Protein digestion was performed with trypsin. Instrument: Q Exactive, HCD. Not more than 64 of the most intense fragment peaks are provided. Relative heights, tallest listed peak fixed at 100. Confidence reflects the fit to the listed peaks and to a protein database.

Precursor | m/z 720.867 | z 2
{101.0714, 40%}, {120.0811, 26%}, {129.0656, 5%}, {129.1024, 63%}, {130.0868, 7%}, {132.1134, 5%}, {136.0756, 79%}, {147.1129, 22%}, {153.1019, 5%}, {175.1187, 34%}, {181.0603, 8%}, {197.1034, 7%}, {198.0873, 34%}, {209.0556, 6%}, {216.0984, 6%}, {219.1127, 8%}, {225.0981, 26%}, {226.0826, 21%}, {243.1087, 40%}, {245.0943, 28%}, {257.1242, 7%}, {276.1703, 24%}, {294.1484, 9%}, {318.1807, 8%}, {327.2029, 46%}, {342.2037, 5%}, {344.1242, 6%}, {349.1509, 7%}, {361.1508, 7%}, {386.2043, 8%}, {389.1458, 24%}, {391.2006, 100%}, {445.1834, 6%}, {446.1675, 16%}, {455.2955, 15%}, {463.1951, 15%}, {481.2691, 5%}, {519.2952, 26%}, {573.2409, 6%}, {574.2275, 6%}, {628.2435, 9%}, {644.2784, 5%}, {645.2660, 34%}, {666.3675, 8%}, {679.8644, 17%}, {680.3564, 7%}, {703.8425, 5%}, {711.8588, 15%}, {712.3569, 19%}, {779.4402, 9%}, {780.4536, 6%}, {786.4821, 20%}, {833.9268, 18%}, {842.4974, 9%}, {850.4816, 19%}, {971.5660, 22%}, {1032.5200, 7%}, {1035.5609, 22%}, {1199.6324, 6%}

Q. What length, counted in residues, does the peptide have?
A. Number of residues: 12.

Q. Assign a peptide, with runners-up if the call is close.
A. QNYGQALFKPM(+15.99)K 98%

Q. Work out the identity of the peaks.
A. 147.11: y1, 294.15: y2, 391.20: y3, 519.30: y4, 666.37: y5, 779.44: y6, 850.48: y7, 1035.56: y9, 243.11: b2, 463.20: b4, 129.10: y1-H2O, 130.09: y1-NH3, 327.20: y3-CH4SO, 455.30: y4-CH4SO, 786.48: y7-CH4SO, 481.27: y8-NH3(2+), 971.57: y9-CH4SO, 225.10: b2-H2O, 226.08: b2-NH3, 389.15: b3-NH3, 445.18: b4-H2O, 446.17: b4-NH3, 573.24: b5-H2O, 574.23: b5-NH3, 644.28: b6-H2O, 645.27: b6-NH3, 1032.52: b9-H2O, 101.07: a1, 711.86: prec-H2O(2+), 712.36: prec-NH3(2+), 245.09: PM(+15.99) internal, 257.12: GQA internal, 276.17: FK internal, 349.15: YGQ internal, 120.08: Imm-F, 136.08: Imm-Y

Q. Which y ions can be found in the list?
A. y1, y2, y3, y4, y5, y6, y7 and y9.

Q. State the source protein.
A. Extracellular serine/threonine protein kinase FAM20C (FAM20C, Q8IXL6), residues 277 to 288.

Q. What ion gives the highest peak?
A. Assignment for m/z 391.2006: y3, i.e. the last 3 residues (PMK), charge 1+.